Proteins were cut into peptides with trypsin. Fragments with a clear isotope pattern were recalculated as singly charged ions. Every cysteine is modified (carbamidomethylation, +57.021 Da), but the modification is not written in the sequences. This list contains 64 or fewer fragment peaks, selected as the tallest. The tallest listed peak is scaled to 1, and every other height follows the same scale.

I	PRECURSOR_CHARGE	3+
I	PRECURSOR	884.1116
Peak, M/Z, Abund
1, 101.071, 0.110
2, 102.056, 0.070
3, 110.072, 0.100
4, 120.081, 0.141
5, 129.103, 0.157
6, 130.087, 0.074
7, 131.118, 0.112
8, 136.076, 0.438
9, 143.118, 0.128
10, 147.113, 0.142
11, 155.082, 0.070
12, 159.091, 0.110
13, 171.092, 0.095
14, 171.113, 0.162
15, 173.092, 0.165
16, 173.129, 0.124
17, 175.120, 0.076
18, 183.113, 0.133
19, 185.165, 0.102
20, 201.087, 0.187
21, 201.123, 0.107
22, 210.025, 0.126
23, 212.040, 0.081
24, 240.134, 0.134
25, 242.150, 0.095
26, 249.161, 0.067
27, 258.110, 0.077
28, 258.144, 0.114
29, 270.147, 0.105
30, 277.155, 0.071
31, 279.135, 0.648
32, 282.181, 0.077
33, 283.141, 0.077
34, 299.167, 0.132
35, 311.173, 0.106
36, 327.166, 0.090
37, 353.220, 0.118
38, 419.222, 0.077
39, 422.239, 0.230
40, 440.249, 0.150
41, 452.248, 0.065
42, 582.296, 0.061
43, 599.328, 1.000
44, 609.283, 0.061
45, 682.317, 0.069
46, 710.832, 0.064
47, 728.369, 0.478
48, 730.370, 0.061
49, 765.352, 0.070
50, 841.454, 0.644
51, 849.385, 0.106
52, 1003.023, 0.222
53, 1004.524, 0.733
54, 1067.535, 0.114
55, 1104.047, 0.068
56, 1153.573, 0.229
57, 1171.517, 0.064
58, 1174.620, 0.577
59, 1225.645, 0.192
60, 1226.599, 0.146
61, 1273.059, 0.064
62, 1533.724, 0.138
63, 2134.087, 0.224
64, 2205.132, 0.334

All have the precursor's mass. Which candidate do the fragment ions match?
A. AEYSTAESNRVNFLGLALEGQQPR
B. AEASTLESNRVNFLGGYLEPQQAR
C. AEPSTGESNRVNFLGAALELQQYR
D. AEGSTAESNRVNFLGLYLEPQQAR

Option: D; peptide: AEGSTAESNRVNFLGLYLEPQQAR.

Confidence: 0.99
Peak annotations: 175.120: y1; 599.328: y5; 728.369: y6; 841.454: y7; 1004.524: y8; 1174.620: y10; 1003.023: y17^2; 2134.087: y18; 1067.535: y18^2; 2205.132: y19; 1225.645: y22^2; 201.087: b2; 258.110: b3; 682.317: b13^2; 1533.724: b15; 582.296: y5-17; 173.092: a2; 143.118: int LG-28; 171.113: int LG; 249.161: int LY-28; 277.155: int LY; 101.071: Imm-Q; 102.056: Imm-E; 120.081: Imm-F; 136.076: Imm-Y